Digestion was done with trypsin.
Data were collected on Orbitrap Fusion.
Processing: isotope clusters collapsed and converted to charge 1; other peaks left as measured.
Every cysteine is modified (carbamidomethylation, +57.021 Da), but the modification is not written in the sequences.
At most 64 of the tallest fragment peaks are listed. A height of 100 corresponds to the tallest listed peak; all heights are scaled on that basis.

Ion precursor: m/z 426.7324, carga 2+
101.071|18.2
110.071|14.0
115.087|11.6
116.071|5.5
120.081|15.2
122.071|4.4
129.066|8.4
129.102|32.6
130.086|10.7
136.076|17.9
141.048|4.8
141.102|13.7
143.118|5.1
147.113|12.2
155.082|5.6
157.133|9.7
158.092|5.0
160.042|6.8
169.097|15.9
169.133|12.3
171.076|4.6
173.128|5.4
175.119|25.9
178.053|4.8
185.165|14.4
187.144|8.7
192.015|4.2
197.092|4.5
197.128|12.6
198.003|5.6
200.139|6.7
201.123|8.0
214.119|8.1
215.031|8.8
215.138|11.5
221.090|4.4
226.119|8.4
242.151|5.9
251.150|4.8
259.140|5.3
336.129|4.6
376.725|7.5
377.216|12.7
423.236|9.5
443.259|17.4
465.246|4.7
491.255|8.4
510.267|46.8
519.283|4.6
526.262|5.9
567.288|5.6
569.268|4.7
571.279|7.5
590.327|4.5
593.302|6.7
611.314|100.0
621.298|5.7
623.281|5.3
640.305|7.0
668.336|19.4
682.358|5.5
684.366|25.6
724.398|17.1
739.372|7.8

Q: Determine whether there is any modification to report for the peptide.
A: No, nothing to report.

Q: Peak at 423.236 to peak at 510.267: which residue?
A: The two peaks differ by 87.031; this matches serine (S), residue mass 87.032.

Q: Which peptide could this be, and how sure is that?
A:
#1 GAITSFTR (99%)

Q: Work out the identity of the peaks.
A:
a(2): 101.071
immonium F: 120.081
b(2): 129.066
y(1)-NH3: 158.092
y(1): 175.119
b(3): 242.151
y(2)-NH3: 259.140
y(3): 423.236
y(4): 510.267
y(5)-H2O: 593.302
y(5): 611.314
y(6): 724.398

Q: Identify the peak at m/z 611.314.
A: Ion: y(5). m/z: 611.314. Corresponds to the last 5 residues (TSFTR), charge 1+.

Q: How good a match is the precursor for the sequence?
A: A theoretical m/z of 426.7323 puts the error at +0.2 ppm.